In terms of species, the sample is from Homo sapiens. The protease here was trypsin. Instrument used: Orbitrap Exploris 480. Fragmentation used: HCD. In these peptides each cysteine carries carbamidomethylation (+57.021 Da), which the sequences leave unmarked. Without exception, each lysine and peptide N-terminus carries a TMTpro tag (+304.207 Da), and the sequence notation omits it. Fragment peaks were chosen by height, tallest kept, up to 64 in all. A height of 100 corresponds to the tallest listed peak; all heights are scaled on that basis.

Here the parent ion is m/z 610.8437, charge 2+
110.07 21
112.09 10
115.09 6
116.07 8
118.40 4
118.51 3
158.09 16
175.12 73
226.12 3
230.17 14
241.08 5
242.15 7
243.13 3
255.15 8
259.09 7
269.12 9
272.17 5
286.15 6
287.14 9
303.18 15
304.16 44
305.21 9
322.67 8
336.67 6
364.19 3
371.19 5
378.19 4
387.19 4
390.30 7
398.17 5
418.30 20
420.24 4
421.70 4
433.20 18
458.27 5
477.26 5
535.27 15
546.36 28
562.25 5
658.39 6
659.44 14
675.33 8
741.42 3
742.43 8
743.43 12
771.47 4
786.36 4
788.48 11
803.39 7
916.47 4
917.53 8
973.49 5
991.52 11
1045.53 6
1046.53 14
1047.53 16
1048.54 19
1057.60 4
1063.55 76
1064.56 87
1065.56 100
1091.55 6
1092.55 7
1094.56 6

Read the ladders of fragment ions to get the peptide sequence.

The precursor's neutral mass is 1219.673 Da, given m/z 610.8437 and charge 2+.

Starting from water plus a proton (19.018), the y series reads from the C-terminus:
y1 175.12: +156.10 = R
y2 304.16: +129.04 = E
y3 433.20: +129.04 = E
y4 562.25: +129.05 = E
y5 675.33: +113.08 = L/I
y6 803.39: +128.06 = Q
Step from the last y ion to MH+: 417.29 = L/I with the terminal +304.21

Stepping through the b ions from the N-terminus, beginning from a proton (1.007):
b1 418.30: +417.29 = L/I with the terminal +304.21
b2 546.36: +128.06 = Q
b3 659.44: +113.08 = L/I
b4 788.48: +129.04 = E
b5 917.53: +129.05 = E
From: last b ion; to: whole peptide (MH+ - H2O); difference: 285.14 = maybe E + R, or V + W; order not shown

It matches LQLEEER, which is 1219.673 Da by calculation. The mass differences alone cannot distinguish L from I.

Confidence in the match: 99%
Peak labels:
112.09,immonium R-NH3
158.09,y1-NH3+
175.12,y1+
286.15,y2-H2O+
287.14,y2-NH3+
304.16,y2+
305.21,tag ion
371.19,int. QLE
390.30,a1+
418.30,b1+
433.20,y3+
546.36,b2+
562.25,y4+
659.44,b3+
675.33,y5+
786.36,y6-NH3+
788.48,b4+
803.39,y6+
917.53,b5+
Probable co-eluting peptide: DDHTSAQLTVSVPR [z=3] - y2+ 272.17, y4+ 458.27, b2+ 535.27, y6+ 658.39, y7+ 771.47, y10+ 1057.60